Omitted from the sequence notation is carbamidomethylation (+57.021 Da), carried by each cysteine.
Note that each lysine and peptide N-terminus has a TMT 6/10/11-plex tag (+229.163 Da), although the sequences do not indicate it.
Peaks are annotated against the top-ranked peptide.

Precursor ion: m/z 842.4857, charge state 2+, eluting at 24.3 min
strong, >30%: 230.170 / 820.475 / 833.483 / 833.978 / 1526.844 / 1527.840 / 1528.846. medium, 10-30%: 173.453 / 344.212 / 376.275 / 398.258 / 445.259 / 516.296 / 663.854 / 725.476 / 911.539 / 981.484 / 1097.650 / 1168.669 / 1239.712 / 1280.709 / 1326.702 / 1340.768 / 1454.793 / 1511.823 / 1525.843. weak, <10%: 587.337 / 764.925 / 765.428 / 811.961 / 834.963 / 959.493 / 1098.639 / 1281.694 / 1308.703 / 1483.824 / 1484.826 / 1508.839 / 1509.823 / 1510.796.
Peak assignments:
376.275 y1 +K
911.539 y6
1097.650 y8 +SV
1168.669 y9 +A
1239.712 y10 +A
1340.768 y11 +T
344.212 b1 +N
445.259 b2 +T
516.296 b3 +A
587.337 b4 +A
981.484 b8
1308.703 b11 +ITL
1280.709 a11
833.483 precursor-H2O²⁺
833.978 precursor-NH3²⁺
230.170 cleaved tag
Peptide call: NTAASVGEITLK with a sodium ion in place of a proton (+21.982 Da) (unlocalised)
Reliability: 90%
Precursor neutral mass: 1682.957 Da

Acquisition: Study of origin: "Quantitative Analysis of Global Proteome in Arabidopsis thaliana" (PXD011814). This one is from Arabidopsis thaliana. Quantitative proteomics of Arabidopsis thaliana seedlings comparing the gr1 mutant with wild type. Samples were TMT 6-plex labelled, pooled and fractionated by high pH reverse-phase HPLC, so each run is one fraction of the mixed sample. The sample: material: seedling. Digestion was done with trypsin. Instrument and fragmentation method: Q Exactive, HCD.